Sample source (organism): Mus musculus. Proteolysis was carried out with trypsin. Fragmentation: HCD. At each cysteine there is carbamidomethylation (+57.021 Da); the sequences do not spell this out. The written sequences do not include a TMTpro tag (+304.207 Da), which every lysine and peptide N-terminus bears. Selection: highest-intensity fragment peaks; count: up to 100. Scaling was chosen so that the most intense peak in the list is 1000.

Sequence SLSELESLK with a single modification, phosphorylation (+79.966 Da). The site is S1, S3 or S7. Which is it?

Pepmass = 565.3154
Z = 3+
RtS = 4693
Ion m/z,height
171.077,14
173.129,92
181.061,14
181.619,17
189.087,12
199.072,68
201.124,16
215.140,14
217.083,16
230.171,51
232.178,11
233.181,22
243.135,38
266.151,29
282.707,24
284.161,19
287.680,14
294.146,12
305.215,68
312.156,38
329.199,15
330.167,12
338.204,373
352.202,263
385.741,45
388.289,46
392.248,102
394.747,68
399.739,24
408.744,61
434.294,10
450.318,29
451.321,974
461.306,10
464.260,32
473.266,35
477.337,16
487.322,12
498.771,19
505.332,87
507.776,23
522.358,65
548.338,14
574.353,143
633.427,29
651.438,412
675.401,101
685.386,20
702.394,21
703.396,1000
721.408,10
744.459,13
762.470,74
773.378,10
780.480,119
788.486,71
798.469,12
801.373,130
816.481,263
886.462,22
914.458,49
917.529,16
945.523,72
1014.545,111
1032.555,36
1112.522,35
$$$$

The modification lies on S3, hence SLS(ph)ELESLK. S3 accounts for b1 at 392.248 and b2 at 505.332, which S1 cannot do. The assignment to S3 agrees with y3 at 651.438, y4 at 780.480 and b4 at 801.373, while the assignment to S7 does not.

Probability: 0.99
Identified fragments: int SL-28 = 173.13, int ES-28 = 189.09, int ES-18 = 199.07, int SL = 201.12, int EL-28 = 215.14, int ES = 217.08, int EL = 243.14, y2^2 = 282.71, cleaved tag = 305.22, int LES-18 = 312.16, int LES = 330.17, b1 = 392.25, y1-17 = 434.29, y1 = 451.32, a2 = 477.34, b2-18 = 487.32, b2 = 505.33, b3-98 = 574.35, y3-18 = 633.43, y3 = 651.44, b4-98 = 703.40, y4-18 = 762.47, a4 = 773.38, y4 = 780.48, b4 = 801.37, b5-98 = 816.48, a5 = 886.46, b5 = 914.46, b6-98 = 945.52, b7-98 = 1032.56, b7-18 = 1112.52